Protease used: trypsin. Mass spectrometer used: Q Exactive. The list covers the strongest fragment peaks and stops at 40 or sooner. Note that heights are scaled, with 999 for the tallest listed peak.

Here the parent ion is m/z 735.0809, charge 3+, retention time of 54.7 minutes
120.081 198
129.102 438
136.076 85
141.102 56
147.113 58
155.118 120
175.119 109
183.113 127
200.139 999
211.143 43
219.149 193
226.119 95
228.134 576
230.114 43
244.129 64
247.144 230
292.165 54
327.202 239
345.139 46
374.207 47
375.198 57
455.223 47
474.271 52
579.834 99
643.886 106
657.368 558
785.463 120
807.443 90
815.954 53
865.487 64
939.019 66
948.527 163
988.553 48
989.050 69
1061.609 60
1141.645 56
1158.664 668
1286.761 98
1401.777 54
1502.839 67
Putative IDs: {"NIVFVQTDKPIYKPGQTVR": "99%"}
Mods: none
Elemental formula: C101H163N27O28
Calculated mass: 2202.2161 Da
Intensity explained: 84%
Bonds covered: 13 of 18
Neutral mass: 2202.221 Da
Order not shown by the fragments: N1-I2, P14-V18
Marked peaks: 175.119 -> y1+, 657.368 -> y6+, 785.463 -> y7+, 948.527 -> y8+, 1061.609 -> y9+, 1158.664 -> y10+, 579.834 -> y10++, 1286.761 -> y11+, 643.886 -> y11++, 1401.777 -> y12+, 1502.839 -> y13+, 815.954 -> y14++, 865.487 -> y15++, 939.019 -> y16++, 988.553 -> y17++, 228.134 -> b2+, 327.202 -> b3+, 474.271 -> b4+, 1141.645 -> y10-NH3+, 807.443 -> y14-NH3++, 200.139 -> a2+, 211.143 -> PI internal, 219.149 -> VF-CO internal, 230.114 -> QT internal, 244.129 -> DK internal, 247.144 -> VF internal, 292.165 -> YK internal, 345.139 -> QTD internal, 374.207 -> PIY internal, 120.081 -> imm F, 136.076 -> imm Y, 989.050 -> y17++ 13C